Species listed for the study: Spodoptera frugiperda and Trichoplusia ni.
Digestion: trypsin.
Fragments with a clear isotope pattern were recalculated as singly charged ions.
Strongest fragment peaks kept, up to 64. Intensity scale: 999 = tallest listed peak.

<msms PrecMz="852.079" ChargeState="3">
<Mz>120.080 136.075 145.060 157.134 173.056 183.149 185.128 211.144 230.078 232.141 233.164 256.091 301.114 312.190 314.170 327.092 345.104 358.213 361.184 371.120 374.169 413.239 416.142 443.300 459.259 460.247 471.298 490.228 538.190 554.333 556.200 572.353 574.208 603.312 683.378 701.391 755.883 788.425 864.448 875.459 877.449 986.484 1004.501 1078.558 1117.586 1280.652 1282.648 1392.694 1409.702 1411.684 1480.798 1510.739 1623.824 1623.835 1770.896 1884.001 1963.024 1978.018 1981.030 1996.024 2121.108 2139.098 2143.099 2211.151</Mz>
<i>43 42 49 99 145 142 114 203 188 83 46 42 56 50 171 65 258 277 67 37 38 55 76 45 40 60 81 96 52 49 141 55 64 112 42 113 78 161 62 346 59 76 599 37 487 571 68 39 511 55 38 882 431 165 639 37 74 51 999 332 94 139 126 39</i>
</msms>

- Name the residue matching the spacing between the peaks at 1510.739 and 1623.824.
  The observed gap, 113.085, agrees with the residue mass of leucine or isoleucine (L/I), 113.084.

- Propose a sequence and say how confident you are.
  DGGDAGTPLFLTEYIESGKIEEGR
Chance of being right: 99%

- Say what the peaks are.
  * 232.141 = y2
* 361.184 = y3
* 490.228 = y4
* 603.312 = y5
* 788.425 = y7
* 875.459 = y8
* 1004.501 = y9
* 1117.586 = y10
* 1280.652 = y11
* 1409.702 = y12
* 1510.739 = y13
* 1623.824 = y14
* 1770.896 = y15
* 1981.030 = y17
* 2139.098 = y19
* 173.056 = b2
* 230.078 = b3
* 345.104 = b4
* 416.142 = b5
* 574.208 = b7
* 986.484 = y9-H2O
* 1963.024 = y17-H2O
* 2121.108 = y19-H2O
* 327.092 = b4-H2O
* 556.200 = b7-H2O
* 145.060 = a2
* 183.149 = internal PL-CO
* 211.144 = internal PL
* 301.114 = internal GGDA
* 312.190 = internal TPL
* 358.213 = internal PLF
* 459.259 = internal TPLF
* 471.298 = internal PLFL
* 701.391 = internal PLFLTE
* 120.080 = imm(F)
* 136.075 = imm(Y)